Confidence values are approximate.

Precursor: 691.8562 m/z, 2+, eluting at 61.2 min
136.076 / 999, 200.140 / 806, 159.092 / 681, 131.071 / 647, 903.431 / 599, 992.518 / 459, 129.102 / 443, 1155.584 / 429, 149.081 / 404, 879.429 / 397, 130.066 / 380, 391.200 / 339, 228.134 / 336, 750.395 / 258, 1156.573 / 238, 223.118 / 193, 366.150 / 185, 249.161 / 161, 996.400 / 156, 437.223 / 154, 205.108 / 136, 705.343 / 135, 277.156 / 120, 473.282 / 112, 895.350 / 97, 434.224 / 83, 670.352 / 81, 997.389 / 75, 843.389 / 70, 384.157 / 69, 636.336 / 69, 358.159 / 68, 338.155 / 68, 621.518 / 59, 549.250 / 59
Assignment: NLYLENYANIR
Match confidence: 0.99
Modifications: none
Calculated monoisotopic mass: 1381.6990 Da
Mass error: -0.8 ppm
Intensity explained: 47%
From protein: Citrate synthase (PF3D7_1022500, Q8I6U7)
Organism: Plasmodium falciparum
Measured neutral mass: 1381.698 Da
Residues the ladder does not order: N1-L2, A8-R11
Ions assigned: 136.076 (immonium Y) | 200.140 (a2) | 228.134 (b2) | 249.161 (int(LY-CO)) | 277.156 (int(LY)) | 391.200 (b3) | 473.282 (y4) | 636.336 (y5) | 750.395 (y6) | 879.429 (y7) | 992.518 (y8) | 1155.584 (y9)

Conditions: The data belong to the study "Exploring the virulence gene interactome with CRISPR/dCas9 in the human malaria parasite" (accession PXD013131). The sample was obtained from Plasmodium falciparum 3D7. Recorded for this sample: strain: 3D7. Digestion protease: trypsin. Fragmentation was carried out by HCD, with Q Exactive HF-X as the instrument.